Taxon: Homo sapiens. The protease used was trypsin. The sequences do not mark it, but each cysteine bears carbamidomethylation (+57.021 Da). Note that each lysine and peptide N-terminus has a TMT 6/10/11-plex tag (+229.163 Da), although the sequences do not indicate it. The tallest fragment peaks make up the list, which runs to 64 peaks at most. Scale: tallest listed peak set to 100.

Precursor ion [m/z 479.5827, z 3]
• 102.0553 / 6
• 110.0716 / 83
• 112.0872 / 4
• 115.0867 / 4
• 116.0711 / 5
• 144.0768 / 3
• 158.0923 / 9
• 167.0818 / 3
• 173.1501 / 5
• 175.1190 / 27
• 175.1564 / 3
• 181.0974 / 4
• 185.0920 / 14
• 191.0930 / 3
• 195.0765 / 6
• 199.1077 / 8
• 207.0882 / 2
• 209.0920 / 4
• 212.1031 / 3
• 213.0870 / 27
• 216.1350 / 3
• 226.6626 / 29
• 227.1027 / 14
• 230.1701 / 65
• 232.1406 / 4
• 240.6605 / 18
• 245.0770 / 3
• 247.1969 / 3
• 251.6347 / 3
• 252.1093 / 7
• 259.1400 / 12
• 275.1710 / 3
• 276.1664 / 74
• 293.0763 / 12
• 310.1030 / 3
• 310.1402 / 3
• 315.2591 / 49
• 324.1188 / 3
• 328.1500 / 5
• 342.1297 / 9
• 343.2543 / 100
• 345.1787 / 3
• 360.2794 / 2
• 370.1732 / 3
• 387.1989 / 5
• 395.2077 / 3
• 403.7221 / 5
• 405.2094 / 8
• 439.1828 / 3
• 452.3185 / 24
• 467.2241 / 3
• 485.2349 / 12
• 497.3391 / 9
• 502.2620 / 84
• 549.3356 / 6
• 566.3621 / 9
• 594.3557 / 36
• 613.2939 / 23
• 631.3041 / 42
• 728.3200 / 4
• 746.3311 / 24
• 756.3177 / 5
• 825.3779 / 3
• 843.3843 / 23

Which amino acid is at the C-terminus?
Arginine (R).

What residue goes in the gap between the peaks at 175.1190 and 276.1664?
That is a gap of 101.0474, so it matches threonine (T) (residue mass 101.0477).

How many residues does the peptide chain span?
10 residues long.

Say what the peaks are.
ion	m/z
y1	175.1190
y2	276.1664
y3	405.2094
y4	502.2620
y4++	251.6347
y5	631.3041
y6	746.3311
y7	843.3843
b1	343.2543
b2++	240.6605
b3	594.3557
b5++	403.7221
y1-NH3	158.0923
y2-NH3	259.1400
y3-H2O	387.1989
y4-NH3	485.2349
y5-H2O	613.2939
y6-H2O	728.3200
y7-H2O	825.3779
b5-NH3++	395.2077
a1	315.2591
a2	452.3185
a3	566.3621
internal-PD-CO	185.0920
internal-EP-CO	199.1077
internal-EP-H2O	209.0920
internal-NP	212.1031
internal-PD	213.0870
internal-EP	227.1027
internal-DE	245.0770
internal-HN	252.1093
internal-PET-H2O	310.1402
internal-PDE-H2O	324.1188
internal-PET	328.1500
internal-PDE	342.1297
internal-PDEP	439.1828
imm. E	102.0553
imm. H	110.0716
imm. R-NH3	112.0872
cleaved tag	230.1701

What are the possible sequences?
IHNPDEPETR [high]

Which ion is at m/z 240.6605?
The peak at m/z 240.6605 is b2++: the first 2 residues (IH), charge 2+.